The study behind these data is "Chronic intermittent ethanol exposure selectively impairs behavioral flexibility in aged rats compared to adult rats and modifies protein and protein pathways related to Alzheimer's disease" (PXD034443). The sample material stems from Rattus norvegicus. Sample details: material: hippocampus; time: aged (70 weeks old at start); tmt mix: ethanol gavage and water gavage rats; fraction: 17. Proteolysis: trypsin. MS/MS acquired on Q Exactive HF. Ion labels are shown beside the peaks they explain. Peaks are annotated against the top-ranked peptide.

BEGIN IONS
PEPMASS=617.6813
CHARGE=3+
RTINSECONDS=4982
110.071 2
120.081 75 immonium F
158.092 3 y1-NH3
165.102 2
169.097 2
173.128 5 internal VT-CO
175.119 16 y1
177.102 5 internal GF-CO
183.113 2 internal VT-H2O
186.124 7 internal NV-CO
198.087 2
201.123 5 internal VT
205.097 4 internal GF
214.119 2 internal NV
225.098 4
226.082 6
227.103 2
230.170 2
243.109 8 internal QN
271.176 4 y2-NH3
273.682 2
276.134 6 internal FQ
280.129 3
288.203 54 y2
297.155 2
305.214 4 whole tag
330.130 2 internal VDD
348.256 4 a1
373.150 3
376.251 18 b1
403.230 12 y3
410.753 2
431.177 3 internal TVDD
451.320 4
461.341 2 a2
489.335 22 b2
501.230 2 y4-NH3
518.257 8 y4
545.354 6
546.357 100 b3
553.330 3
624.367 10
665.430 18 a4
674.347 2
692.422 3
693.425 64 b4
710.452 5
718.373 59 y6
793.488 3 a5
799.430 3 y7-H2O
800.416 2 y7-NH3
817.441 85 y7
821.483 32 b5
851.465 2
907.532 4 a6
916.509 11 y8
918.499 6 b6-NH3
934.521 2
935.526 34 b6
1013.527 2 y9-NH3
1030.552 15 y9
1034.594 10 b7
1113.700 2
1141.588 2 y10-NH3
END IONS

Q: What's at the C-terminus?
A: It is arginine (R).

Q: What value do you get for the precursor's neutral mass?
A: It is 1850.022 Da, since (m/z − 1.00728) × 3 gives that value.

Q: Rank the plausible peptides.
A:
* (tmtpro)-ALGFQNVVTVDDLR (confidence 0.99)

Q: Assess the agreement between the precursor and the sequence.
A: Using the theoretical m/z of 617.6814, one obtains an error of -0.1 ppm.

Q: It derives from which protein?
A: Haloacid dehalogenase like hydrolase domain containing 5 (Hdhd5, D3ZQB6), residues 190 to 203.

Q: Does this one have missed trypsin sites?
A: None were missed.

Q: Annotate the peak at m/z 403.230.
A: The identity of the m/z 403.230 peak is y3: the last 3 residues (DLR), charge 1+.